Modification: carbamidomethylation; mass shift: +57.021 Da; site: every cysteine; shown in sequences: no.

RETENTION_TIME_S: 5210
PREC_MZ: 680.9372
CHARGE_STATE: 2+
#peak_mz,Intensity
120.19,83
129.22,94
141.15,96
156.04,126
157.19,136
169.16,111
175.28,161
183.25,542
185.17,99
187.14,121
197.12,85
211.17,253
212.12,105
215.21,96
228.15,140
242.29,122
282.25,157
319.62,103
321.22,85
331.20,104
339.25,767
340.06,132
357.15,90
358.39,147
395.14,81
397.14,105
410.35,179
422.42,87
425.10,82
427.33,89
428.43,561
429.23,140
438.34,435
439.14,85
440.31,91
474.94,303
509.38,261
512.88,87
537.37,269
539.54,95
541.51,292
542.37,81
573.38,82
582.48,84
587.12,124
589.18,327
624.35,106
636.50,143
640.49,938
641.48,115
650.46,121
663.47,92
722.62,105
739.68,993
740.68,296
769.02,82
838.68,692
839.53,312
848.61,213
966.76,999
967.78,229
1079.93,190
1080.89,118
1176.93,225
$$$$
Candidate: IAPIQVVVIPVGR (99%)
Modifications: none
Monoisotopic mass: 1359.8602 Da
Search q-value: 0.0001
Neutral mass: 1359.860 Da
Residues whose order the peaks leave open: I1-A2, P10-G12
Peak assignments: 157.19 (a2 or y1-H2O), 175.28 (y1), 185.17 (b2), 215.21 (y2-NH3), 282.25 (b3), 410.35 (y4-H2O), 428.43 (y4), 541.51 (y5), 542.37 (y5+i), 589.18 (y11²⁺), 640.49 (y6), 641.48 (y6+i), 722.62 (y7-NH3), 739.68 (y7), 740.68 (y7+i), 838.68 (y8), 839.53 (y8+i), 966.76 (y9), 967.78 (y9+i), 1079.93 (y10), 1080.89 (y10+i), 1176.93 (y11)

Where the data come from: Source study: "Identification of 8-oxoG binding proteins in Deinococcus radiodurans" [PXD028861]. Sample: Deinococcus radiodurans R1 = ATCC 13939 = DSM 20539. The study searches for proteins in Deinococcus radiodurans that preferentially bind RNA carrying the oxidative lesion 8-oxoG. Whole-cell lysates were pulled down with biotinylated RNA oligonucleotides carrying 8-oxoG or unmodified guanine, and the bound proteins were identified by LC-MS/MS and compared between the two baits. Experimental condition: strain: R1 (ATCC 13939); material: whole-cell lysate; genotype: wild type; treatment: 8-oxoG-modified RNA bait; medium: TGY; time: harvested at OD600 0.8; extract: RNA affinity pull-down eluate. The protease used was trypsin. MS2 fragmentation method: HCD. Fragment masses are of low resolution, good to about 0.5 m/z.